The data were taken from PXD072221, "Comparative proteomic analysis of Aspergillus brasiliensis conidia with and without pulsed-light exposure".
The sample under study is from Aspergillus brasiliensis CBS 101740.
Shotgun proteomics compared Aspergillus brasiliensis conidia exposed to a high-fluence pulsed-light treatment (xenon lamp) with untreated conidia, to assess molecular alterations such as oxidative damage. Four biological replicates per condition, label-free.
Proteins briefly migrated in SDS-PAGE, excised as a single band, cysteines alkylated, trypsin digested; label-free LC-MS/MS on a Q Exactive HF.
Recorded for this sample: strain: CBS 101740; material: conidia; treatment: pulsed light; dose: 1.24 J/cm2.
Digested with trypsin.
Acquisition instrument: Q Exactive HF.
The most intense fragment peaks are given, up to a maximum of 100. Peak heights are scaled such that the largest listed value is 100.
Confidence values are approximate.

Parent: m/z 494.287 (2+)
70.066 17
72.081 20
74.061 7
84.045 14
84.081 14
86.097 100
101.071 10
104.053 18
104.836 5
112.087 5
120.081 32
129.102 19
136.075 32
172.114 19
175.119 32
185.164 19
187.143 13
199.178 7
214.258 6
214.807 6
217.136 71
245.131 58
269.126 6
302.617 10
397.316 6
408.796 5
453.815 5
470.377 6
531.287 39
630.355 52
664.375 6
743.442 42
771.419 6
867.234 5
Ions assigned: 86.097 (imm(L/I)); 217.136 (a2); 245.131 (b2); 630.355 (y6); 743.442 (y7); 531.287 (y5); 175.119 (y1); 72.081 (imm(V)); 104.053 (imm(M)); 84.045 (imm(E-18)); 112.087 (imm(R-17))
Hits:
1) MLIVGGLER 99%
PTMs: none; Monoisotopic mass: 986.5583 Da; Matched intensity: 63%; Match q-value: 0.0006; Order not shown by the fragments: M1-L2, G5-E8